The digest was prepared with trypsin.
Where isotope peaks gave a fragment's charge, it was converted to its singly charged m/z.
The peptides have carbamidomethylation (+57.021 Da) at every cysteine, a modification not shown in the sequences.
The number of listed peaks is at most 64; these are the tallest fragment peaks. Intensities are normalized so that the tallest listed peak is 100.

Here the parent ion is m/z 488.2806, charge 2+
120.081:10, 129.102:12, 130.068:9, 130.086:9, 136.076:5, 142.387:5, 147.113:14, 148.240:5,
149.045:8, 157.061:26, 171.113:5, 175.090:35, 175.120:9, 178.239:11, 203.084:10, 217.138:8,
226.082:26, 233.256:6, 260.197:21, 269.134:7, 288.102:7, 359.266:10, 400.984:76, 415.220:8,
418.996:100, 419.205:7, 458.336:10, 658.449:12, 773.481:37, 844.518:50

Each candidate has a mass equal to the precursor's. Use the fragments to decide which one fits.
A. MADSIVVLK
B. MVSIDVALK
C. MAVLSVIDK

Best fit: A
Matched b and y ions by option: 8 for A, 3 for B and 4 for C.

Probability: 99%
Peaks accounted for: y8 at 844.518, y7 at 773.481, a2 at 175.090, y2 at 260.197, y1 at 147.113, y6 at 658.449, y1-H2O at 129.102, y3 at 359.266, b2 at 203.084, y4 at 458.336, y1-NH3 at 130.086, DSIV internal at 415.220